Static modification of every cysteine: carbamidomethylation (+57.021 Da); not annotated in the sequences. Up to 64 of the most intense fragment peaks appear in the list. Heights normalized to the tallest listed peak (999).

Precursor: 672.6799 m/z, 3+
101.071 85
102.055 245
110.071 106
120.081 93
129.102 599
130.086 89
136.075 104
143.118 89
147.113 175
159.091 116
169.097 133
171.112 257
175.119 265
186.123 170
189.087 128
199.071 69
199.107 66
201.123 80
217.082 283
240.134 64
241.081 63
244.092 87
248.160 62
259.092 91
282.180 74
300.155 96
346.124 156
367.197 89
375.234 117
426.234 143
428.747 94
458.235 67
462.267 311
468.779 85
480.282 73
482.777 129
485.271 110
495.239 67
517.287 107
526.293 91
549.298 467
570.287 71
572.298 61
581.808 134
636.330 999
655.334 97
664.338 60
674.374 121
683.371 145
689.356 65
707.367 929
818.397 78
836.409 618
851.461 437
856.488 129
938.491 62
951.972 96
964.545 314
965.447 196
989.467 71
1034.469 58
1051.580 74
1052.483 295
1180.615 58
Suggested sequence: IGEGKPTPALSEEASSSSIR - very strong, 99%
PTMs: none
Mass error: +0.4 ppm
Intensity explained: 78%
Backbone bonds with an ion: 15 of 19
Source protein: MICOS complex subunit MIC60 (IMMT, Q16891)
Residues: 176-195
Taxon: Homo sapiens
Measured neutral mass: 2015.018 Da
Order taken from the database: G4-K5, P6-T7, P8-A9, S18-I19
Peak assignments: 175.119 y1 +R, 375.234 y3 +SI, 462.267 y4 +S, 549.298 y5 +S, 636.330 y6 +S, 707.367 y7 +A, 836.409 y8 +E, 965.447 y9 +E, 1052.483 y10 +S, 951.972 y19++, 171.112 b2 +IG, 300.155 b3 +E, 485.271 b5 +GK, 683.371 b7 +PT, 851.461 b9 +PA, 426.234 b9++, 964.545 b10 +L, 482.777 b10++, 1051.580 b11 +S, 526.293 b11++, 1180.615 b12 +E, 655.334 b13++ +E, 689.356 y7-H2O, 818.397 y8-H2O, 1034.469 y10-H2O, 517.287 b11-H2O++, 581.808 b12-H2O++, 143.118 a2, 169.097 int PA, 186.123 int GK, 189.087 int SE-CO, 199.071 int SE-H2O, 199.107 int PT, 201.123 int LS, 217.082 int SE, 241.081 int EE-H2O, 244.092 int GEG, 259.092 int EE, 282.180 int PAL, 346.124 int SEE, 367.197 int PTPA, 480.282 int PTPAL, 102.055 imm. E

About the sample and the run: The sample was obtained from Homo sapiens. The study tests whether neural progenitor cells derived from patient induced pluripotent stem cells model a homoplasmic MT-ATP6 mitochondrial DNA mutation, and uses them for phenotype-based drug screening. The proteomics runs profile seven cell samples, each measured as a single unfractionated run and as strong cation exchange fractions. The sample: method: strong cation exchange fractionation; extract: strong cation exchange peptide fraction; fraction: SCX fraction 5. Acquired with HCD fragmentation.